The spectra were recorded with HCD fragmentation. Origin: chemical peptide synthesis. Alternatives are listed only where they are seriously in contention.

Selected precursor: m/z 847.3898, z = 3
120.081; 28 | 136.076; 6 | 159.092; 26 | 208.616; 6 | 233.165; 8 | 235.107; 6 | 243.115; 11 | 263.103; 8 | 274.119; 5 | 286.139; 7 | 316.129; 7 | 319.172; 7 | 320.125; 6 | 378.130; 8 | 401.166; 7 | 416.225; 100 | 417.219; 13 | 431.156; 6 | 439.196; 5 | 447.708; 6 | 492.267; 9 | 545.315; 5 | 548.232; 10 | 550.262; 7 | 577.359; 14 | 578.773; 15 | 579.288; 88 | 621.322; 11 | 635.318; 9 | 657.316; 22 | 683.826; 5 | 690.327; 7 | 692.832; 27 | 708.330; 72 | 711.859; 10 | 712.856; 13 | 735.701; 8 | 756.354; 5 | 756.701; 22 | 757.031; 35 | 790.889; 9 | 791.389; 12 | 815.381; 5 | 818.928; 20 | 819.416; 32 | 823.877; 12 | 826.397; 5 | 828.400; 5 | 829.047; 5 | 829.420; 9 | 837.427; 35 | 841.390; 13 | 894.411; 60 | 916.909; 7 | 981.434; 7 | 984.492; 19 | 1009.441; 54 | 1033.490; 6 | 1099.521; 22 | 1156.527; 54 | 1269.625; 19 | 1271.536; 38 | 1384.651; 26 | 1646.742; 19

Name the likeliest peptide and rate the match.
FLRQYEFDGLDFDWEYPGSR
Probability correct: 99%

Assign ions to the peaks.
y3	319.17
y4	416.23
y4^2	208.62
y5	579.29
y6	708.33
y7	894.41
y7^2	447.71
y8	1009.44
y10	1271.54
b4	545.32
b6	837.43
b7	984.49
b8	1099.52
b8^2	550.26
b9	1156.53
b9^2	578.77
b10	1269.63
b10^2	635.32
b11	1384.65
b11^2	692.83
b13	1646.74
b13^2	823.88
b14^2	916.91
b15^2	981.43
y6-18	690.33
y7-17^2	439.20
b6-18	819.42
b11-18^2	683.83
a2	233.17
precursor-18^3	841.39
internal FD-28	235.11
internal FD	263.10
internal DGL	286.14
internal WE	316.13
internal FDG	320.13
internal DFD	378.13
internal DGLD	401.17
internal DWE	431.16
F immonium	120.08
Y immonium	136.08
W immonium	159.09